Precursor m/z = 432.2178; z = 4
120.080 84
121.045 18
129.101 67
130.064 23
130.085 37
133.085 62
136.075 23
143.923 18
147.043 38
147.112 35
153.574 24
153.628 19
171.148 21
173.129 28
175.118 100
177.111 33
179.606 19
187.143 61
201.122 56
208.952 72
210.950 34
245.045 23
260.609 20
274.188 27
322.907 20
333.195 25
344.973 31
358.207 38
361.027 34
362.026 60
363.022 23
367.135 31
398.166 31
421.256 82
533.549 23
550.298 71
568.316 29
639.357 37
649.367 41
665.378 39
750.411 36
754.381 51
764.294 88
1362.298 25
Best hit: NDHPANDIVTVEFVR (confidence 99%)
Chemical formula: C75H116N22O25 | Calculated monoisotopic mass: 1724.8482 Da | Bond coverage: 8 of 14 | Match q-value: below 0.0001 | Species: Nitrospira moscoviensis | Precursor neutral mass: 1724.842 Da | Order taken from the database: N1-H3, P4-D7, I8-V9
Peak identities:
120.080 84 F immonium
121.045 18 unassigned
129.101 67 unassigned
130.064 23 unassigned
130.085 37 unassigned
133.085 62 unassigned
136.075 23 unassigned
143.923 18 unassigned
147.043 38 unassigned
147.112 35 unassigned
153.574 24 unassigned
153.628 19 unassigned
171.148 21 unassigned
173.129 28 unassigned
175.118 100 y1+
177.111 33 unassigned
179.606 19 unassigned
187.143 61 unassigned
201.122 56 unassigned
208.952 72 unassigned
210.950 34 unassigned
245.045 23 unassigned
260.609 20 unassigned
274.188 27 y2+
322.907 20 unassigned
333.195 25 unassigned
344.973 31 unassigned
358.207 38 unassigned
361.027 34 unassigned
362.026 60 unassigned
363.022 23 unassigned
367.135 31 b3+
398.166 31 internal PAND
421.256 82 y3+
533.549 23 unassigned
550.298 71 y4+
568.316 29 unassigned
639.357 37 unassigned
649.367 41 y5+
665.378 39 unassigned
750.411 36 y6+
754.381 51 unassigned
764.294 88 b7+
1362.298 25 unassigned

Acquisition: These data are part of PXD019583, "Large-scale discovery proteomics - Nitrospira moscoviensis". Species: Nitrospira moscoviensis. Conditions of this sample: run type: fraction series; strain: M-1; genome: NZ_CP011801.1; material: cells; medium: NOB mineral salts medium with nitrite; setting: membrane bioreactor, steady state; extract: soluble protein fraction, high pH reversed-phase fractionated; fraction: high pH fraction 8. Peptides were generated by digestion with trypsin. These spectra were measured on Q Exactive.